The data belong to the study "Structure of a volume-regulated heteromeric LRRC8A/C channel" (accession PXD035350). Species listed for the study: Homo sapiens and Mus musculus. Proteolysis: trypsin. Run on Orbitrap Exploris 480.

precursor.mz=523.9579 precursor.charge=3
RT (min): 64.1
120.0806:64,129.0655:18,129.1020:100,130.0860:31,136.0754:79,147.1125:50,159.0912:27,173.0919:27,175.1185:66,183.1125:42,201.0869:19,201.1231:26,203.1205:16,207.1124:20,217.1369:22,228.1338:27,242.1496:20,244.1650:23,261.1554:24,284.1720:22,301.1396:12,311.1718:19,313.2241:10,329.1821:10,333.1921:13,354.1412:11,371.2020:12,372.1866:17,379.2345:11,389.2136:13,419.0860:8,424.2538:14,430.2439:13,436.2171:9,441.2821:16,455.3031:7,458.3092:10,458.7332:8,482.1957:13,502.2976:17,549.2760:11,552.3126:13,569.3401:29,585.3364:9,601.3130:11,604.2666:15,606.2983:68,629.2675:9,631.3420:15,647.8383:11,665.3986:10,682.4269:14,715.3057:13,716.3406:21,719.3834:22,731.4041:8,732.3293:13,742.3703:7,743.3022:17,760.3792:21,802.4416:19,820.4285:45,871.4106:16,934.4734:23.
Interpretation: KALQQLQEELQNK
ID confidence: almost certain
Modifications: none; Elemental formula: C67H116N20O23; Share of listed intensity explained: 34%; Cleavages seen: 10 of 12; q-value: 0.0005; Organism: Homo sapiens; Order taken from the database: K1-L3
Fragment matches: {"147.1125": "y(1)+ +K", "261.1554": "y(2)+ +N", "389.2136": "y(3)+ +Q", "502.2976": "y(4)+ +L", "631.3420": "y(5)+ +E", "760.3792": "y(6)+ +E", "313.2241": "b(3)+ +KAL", "441.2821": "b(4)+ +Q", "569.3401": "b(5)+ +Q", "682.4269": "b(6)+ +L", "129.1020": "y(1)-H2O+", "130.0860": "y(1)-NH3+", "371.2020": "y(3)-H2O+", "372.1866": "y(3)-NH3+", "742.3703": "y(6)-H2O+", "871.4106": "y(7)-NH3+", "183.1125": "b(2)-NH3+", "424.2538": "b(4)-NH3+", "552.3126": "b(5)-NH3+", "665.3986": "b(6)-NH3+"}
Looks chimeric with: SEHQFNIDSMVHK, charge 3, m/z 524.58; its peaks: y(2)+ 284.1720, b(3)+ 354.1412, b(4)+ 482.1957, y(5)+ 601.3130, b(5)+ 629.2675, y(6)+ 716.3406